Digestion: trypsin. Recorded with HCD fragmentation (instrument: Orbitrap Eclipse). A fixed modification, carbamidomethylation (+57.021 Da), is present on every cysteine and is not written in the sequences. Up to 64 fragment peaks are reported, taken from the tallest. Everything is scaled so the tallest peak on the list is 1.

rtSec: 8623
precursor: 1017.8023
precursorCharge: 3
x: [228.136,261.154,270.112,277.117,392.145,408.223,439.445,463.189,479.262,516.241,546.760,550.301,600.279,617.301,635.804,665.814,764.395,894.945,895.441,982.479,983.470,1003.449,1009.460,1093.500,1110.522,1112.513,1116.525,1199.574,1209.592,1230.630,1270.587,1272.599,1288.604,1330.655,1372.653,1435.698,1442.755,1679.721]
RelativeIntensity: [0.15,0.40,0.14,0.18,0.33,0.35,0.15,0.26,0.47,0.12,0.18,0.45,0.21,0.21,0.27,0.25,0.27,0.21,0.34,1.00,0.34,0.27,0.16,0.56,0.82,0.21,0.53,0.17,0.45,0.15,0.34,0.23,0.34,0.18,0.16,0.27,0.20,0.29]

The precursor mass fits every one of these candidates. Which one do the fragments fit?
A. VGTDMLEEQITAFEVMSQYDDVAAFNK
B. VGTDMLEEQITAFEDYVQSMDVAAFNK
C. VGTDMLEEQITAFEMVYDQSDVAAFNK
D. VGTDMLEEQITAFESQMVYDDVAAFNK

Select B (VGTDMLEEQITAFEDYVQSMDVAAFNK).

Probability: 99%
Labelled peaks: int(VQ) (228.136); y2 (261.154); int(FE) (277.117); int(FED) (392.145); y3 (408.223); y4 (479.262); y10-H2O^2 (546.760); y5 (550.301); b6 (617.301); y7 (764.395); y8 (895.441); y9 (982.479); b9 (1003.449); y10-NH3 (1093.500); y10 (1110.522); b10 (1116.525); b11-H2O (1199.574); y11 (1209.592); b12-H2O (1270.587); b12 (1288.604); y12 (1372.653); b13 (1435.698); b15 (1679.721)